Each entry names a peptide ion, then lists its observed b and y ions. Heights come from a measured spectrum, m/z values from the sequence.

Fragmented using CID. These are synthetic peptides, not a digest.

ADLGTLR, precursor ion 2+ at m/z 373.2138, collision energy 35
175.119  30 (y1)
187.071  410 (b2)
280.182  390 (y5++)
288.203  100 (y2)
300.155  400 (b3)
337.695  20 (y6++)
357.177  70 (b4)
389.251  250 (y3)
446.272  1000 (y4)
458.225  30 (b5)
559.356  910 (y5)
571.309  20 (b6)
674.383  60 (y6)

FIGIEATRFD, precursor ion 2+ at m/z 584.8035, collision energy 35
261.160  210 (b2)
281.113  140 (y2)
318.181  170 (b3)
369.674  10 (y6++)
426.217  30 (y7++)
431.265  190 (b4)
437.214  120 (y3)
444.751  100 (b8++)
454.727  50 (y8++)
511.269  80 (y9++)
518.285  270 (b9++)
538.262  210 (y4)
560.308  120 (b5)
609.299  250 (y5)
631.345  50 (b6)
732.393  50 (b7)
738.342  1000 (y6)
851.426  90 (y7)
888.494  320 (b8)
908.447  960 (y8)
1021.531  40 (y9)
1035.562  20 (b9)

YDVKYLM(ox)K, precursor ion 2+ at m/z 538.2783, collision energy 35
279.098  190 (b2)
294.148  50 (y2)
349.699  40 (y5++)
378.166  40 (b3)
391.708  20 (b6++)
399.233  990 (y6++)
407.232  70 (y3)
456.747  150 (y7++)
465.225  20 (b7++)
506.261  1000 (b4)
570.296  300 (y4)
669.324  50 (b5)
698.391  180 (y5)
782.408  50 (b6)
797.459  180 (y6)
912.486  30 (y7)
929.444  100 (b7)

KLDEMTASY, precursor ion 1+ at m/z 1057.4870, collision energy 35
340.150  10 (y3)
357.213  70 (b3)
441.198  50 (y4)
486.256  100 (b4)
572.238  50 (y5)
617.296  310 (b5)
701.281  50 (y6)
718.344  260 (b6)
789.381  1000 (b7)
876.413  840 (b8)
929.392  20 (y8)